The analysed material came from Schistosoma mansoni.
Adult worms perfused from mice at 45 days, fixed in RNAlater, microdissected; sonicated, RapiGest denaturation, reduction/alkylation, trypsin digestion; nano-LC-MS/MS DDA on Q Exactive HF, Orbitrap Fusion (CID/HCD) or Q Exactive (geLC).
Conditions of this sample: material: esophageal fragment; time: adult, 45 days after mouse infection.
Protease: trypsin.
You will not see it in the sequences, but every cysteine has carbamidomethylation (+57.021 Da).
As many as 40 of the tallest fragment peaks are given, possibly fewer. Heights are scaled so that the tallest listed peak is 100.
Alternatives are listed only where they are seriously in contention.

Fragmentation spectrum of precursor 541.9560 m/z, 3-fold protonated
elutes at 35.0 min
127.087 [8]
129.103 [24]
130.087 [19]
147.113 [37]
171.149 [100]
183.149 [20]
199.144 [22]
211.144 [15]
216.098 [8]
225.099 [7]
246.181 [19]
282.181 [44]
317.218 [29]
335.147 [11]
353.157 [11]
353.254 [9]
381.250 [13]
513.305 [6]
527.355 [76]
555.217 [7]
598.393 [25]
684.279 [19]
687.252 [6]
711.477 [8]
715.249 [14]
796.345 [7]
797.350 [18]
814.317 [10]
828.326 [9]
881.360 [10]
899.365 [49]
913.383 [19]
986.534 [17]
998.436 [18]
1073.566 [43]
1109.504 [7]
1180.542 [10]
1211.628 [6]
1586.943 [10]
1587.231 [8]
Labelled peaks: y1 +K (147.11); y2 +V (246.18); y3 +A (317.22); y5 +PI (527.36); y6 +A (598.39); y7 +L (711.48); y9 +DC (986.53); y10 +S (1073.57); b2 +VV (199.14); b8 (913.38); y1-18 (129.10); y1-17 (130.09); a2 (171.15); internal-PI-28 (183.15); internal-PI (211.14); internal-SQ (216.10); internal-HS (225.10); internal-LAP (282.18); internal-SQH-18 (335.15); internal-SQH (353.16); internal-PIAV (381.25)
Sequences that fit:
1. VVSQHSDCLAPIAVK	0.99
Mods: only the fixed ones
Elemental formula: C70H118N20O22S
Precursor error: +0.7 ppm
Bond coverage: 9 of 14
Source protein: T-complex protein 1 subunit delta (G4VHD9)
Organism: Schistosoma mansoni